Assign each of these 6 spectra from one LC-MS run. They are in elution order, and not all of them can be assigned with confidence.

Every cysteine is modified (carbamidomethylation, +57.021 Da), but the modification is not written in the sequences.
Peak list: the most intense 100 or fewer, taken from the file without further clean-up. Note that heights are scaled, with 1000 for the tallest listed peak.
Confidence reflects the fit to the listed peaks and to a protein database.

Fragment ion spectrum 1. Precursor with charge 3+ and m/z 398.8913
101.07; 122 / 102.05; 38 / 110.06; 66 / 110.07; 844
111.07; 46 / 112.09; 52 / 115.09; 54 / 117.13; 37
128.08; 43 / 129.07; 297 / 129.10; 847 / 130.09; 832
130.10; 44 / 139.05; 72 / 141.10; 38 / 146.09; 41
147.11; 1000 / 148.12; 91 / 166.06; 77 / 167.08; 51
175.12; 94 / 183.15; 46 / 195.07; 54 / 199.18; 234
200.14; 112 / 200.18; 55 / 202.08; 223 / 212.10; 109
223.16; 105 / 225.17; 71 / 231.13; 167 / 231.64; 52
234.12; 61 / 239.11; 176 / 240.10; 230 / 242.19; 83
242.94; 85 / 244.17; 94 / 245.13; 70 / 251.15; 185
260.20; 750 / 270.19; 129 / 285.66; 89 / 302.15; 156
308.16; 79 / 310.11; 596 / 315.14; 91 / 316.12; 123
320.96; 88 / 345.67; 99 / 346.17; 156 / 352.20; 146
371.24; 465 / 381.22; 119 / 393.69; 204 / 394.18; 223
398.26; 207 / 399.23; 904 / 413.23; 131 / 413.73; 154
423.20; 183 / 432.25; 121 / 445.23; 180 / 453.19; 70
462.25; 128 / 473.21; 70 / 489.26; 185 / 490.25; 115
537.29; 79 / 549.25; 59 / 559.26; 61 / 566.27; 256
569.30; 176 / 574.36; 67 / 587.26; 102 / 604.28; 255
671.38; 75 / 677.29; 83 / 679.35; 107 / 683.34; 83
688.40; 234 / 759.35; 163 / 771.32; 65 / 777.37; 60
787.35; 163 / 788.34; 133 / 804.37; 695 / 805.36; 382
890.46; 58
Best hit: QQLHNSNIIK, near certain
Molecular formula: C51H87N17O16; Matched intensity: 51%; Bond coverage: 6 of 9; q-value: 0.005
Peak assignments: 101.07 a1+, 110.07 Imm-H, 111.07 Imm-H iso1, 129.10 y1-H2O+, 130.09 y1-NH3+, 130.10 y1-H2O+ iso1, 147.11 y1+, 148.12 y1+ iso1, 202.08 int. NS, 223.16 int. LH-CO, 239.11 b2-H2O+, 240.10 b2-NH3+, 242.19 y2-H2O+, 244.17 y4++, 245.13 b4-H2O++, 251.15 int. LH, 260.20 y2+, 302.15 b5-H2O++, 316.12 int. NSN, 345.67 b6-H2O++, 352.20 b3-H2O+, 413.23 y7++, 453.19 int. HNSN, 489.26 b4-H2O+, 490.25 b4-NH3+, 574.36 y5+, 604.28 b5-NH3+, 688.40 y6+, 804.37 b7-H2O+, 805.36 b7-NH3+

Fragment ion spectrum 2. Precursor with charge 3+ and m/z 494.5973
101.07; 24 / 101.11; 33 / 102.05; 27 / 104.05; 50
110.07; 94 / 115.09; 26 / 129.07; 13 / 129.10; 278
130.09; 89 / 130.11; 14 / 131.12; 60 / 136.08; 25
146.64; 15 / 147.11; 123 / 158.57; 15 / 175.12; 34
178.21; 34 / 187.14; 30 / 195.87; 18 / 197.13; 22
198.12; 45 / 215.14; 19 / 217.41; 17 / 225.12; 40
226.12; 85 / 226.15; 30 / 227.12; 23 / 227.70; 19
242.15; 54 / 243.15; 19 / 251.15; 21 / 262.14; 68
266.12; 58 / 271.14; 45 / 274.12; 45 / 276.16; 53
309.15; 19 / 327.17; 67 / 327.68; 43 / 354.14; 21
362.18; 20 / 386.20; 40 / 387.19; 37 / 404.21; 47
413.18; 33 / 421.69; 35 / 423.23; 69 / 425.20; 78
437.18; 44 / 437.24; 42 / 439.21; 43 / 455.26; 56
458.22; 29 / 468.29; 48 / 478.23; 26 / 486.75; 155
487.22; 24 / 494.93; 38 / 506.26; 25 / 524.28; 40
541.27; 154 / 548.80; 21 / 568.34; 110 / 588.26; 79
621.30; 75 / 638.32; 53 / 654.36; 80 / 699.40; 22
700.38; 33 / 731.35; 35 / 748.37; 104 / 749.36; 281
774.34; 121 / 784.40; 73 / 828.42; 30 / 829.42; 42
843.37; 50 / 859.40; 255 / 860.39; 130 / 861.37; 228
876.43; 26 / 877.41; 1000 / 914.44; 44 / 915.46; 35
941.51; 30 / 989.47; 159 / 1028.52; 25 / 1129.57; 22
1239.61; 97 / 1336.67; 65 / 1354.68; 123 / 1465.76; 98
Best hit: KPQTLMELHQEK, toss-up; else KPQTLMEIHQEK, toss-up
Leucine and isoleucine cannot be told apart here.
Peak assignments, assuming the first: 101.07 Imm-Q, 101.11 a1+, 102.05 Imm-E, 104.05 Imm-M, 110.07 Imm-H, 129.10 y1-H2O+, 130.09 y1-NH3+, 130.11 y1-H2O+ iso1, 147.11 y1+, 226.15 b2+, 262.14 y4-H2O++, 271.14 y4++, 276.16 b5-NH3++, 327.68 y5++, 386.20 y3-H2O+, 387.19 y3-NH3+, 404.21 y3+, 437.24 b4-H2O+, 455.26 b4+, 541.27 y4+, 568.34 b5+, 654.36 y5+, 828.42 b7+, 914.44 y7+, 941.51 b8+, 1239.61 y10-NH3+, 1336.67 y11-NH3+

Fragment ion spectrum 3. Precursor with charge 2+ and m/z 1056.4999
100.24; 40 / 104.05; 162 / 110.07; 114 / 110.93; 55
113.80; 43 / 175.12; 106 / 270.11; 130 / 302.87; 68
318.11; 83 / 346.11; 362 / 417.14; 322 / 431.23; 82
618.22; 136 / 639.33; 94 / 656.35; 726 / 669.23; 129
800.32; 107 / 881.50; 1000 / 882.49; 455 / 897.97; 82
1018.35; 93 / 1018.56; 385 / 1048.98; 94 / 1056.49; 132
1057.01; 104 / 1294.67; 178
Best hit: [+42.0106]-GDMANSSIEFHPKPQQQR, near certain
Molecular formula: C89H138N28O30S; Matched intensity: 74%; Bond coverage: 8 of 17; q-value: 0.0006
Peak assignments: 104.05 Imm-M, 110.07 Imm-H, 175.12 y1+, 318.11 a3+, 346.11 b3+, 417.14 b4+, 618.22 b6+, 639.33 y5-NH3+, 656.35 y5+, 800.32 b8-H2O+, 881.50 y7+, 1018.56 y8+, 1056.49 parent++, 1294.67 y10+

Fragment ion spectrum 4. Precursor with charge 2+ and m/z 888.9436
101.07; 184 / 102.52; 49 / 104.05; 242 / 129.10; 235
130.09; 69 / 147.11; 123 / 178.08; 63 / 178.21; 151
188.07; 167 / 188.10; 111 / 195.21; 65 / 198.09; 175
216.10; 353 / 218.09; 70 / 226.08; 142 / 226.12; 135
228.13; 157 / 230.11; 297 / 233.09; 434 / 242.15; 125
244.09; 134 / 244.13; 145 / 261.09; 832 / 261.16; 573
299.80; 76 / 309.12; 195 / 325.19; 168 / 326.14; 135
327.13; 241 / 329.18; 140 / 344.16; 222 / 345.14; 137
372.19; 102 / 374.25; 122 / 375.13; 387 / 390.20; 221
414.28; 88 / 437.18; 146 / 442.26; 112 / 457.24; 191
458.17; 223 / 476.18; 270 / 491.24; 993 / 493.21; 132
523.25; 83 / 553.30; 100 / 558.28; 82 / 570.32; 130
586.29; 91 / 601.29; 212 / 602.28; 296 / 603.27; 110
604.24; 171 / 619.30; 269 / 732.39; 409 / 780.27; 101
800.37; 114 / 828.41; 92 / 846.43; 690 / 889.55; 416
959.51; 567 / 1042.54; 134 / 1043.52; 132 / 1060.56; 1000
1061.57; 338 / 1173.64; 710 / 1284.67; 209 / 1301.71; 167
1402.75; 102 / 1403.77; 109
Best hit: MENTQLTLNLQTENK, near certain
Molecular formula: C73H125N21O28S; Matched intensity: 80%; Bond coverage: 13 of 14; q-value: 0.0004
Peak assignments: 101.07 Imm-Q, 104.05 Imm-M, 129.10 y1-H2O+, 130.09 y1-NH3+, 147.11 y1+, 188.10 int. NT-CO, 198.09 int. NT-H2O, 216.10 int. NT, 226.08 int. EN-H2O, 228.13 int. LN, 230.11 int. TQ, 233.09 a2+, 242.15 int. QL, 244.09 int. EN, 244.13 y2-NH3+, 261.09 b2+, 261.16 y2+, 326.14 int. NTQ-H2O, 327.13 int. ENT-H2O, 329.18 int. TLN, 344.16 int. NTQ, 345.14 int. ENT, 372.19 y3-H2O+, 375.13 b3+, 390.20 y3+, 442.26 int. LTLN, 457.24 int. NTQL, 458.17 b4-H2O+, 476.18 b4+, 491.24 y4+, 601.29 y5-H2O+, 602.28 y5-NH3+, 604.24 b5+, 619.30 y5+, 732.39 y6+, 800.37 b7-H2O+, 828.41 y7-H2O+, 846.43 y7+, 959.51 y8+, 1042.54 y9-H2O+, 1043.52 y9-NH3+, 1060.56 y9+, 1173.64 y10+, 1284.67 y11-NH3+, 1301.71 y11+, 1402.75 y12+

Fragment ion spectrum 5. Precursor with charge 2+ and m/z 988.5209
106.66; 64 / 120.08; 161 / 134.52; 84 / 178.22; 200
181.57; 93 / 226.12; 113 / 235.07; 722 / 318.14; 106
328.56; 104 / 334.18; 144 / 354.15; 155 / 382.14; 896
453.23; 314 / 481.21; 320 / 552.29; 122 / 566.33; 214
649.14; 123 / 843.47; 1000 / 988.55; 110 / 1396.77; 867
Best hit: M[+15.9949]SFVVPNQTLPQLNIMK, very likely
Molecular formula: C88H146N22O25S2; Matched intensity: 77%; Bond coverage: 5 of 16; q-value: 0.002
Peak assignments: 120.08 Imm-F, 226.12 int. PQ, 235.07 b2+, 318.14 b3-CH4SO+, 354.15 a3+, 382.14 b3+, 481.21 b4+, 566.33 int. PQLNI, 843.47 y7+, 1396.77 y12+

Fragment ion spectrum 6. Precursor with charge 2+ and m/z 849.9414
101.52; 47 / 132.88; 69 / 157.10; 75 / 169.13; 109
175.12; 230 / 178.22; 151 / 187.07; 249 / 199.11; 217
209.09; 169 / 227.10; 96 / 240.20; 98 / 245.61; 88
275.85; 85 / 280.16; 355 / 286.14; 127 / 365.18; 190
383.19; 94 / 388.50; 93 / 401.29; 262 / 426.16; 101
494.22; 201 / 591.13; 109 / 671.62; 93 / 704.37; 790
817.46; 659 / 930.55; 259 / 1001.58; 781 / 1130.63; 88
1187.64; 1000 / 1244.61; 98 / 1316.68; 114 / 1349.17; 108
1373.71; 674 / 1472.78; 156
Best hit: EPVGEGEALLGMDLLR, near certain
Molecular formula: C73H123N19O25S; Matched intensity: 80%; Bond coverage: 11 of 15; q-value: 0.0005
Peak assignments: 157.10 int. VG, 175.12 y1+, 187.07 int. GE, 199.11 a2+, 209.09 b2-H2O+, 227.10 b2+, 286.14 int. VGE, 365.18 b4-H2O+, 383.19 b4+, 401.29 y3+, 494.22 b5-H2O+, 704.37 y6+, 817.46 y7+, 930.55 y8+, 1001.58 y9+, 1130.63 y10+, 1187.64 y11+, 1316.68 y12+, 1373.71 y13+, 1472.78 y14+

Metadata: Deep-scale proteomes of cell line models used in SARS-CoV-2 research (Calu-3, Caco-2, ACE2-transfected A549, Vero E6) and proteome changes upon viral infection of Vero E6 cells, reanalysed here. Digestion protease: trypsin. Data acquired on Orbitrap Fusion Lumos.